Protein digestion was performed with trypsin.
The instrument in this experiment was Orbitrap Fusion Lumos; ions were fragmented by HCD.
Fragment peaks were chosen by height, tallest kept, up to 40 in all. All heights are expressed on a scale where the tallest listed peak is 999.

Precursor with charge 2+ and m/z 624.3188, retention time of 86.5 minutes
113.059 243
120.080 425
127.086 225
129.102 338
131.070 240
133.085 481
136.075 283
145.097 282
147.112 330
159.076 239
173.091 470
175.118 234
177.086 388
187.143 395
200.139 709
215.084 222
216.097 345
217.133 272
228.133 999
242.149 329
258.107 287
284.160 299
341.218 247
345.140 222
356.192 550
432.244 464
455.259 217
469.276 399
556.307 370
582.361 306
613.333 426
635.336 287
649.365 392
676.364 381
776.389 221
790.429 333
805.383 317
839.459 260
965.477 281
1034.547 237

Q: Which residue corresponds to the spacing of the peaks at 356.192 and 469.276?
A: Gap 113.084: leucine or isoleucine (L/I), residue mass 113.084.

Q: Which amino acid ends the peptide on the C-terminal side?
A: S, serine.

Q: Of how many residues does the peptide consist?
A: A total of 11 residues.

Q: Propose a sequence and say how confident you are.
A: VQQLLQEMTAS, 0.99

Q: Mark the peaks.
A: y2-H2O 159.076 | y2 177.086 | a2 200.139 | b2 228.133 | b3 356.192 | b4 469.276 | b5 582.361 | b7 839.459

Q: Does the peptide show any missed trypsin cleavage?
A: None were missed.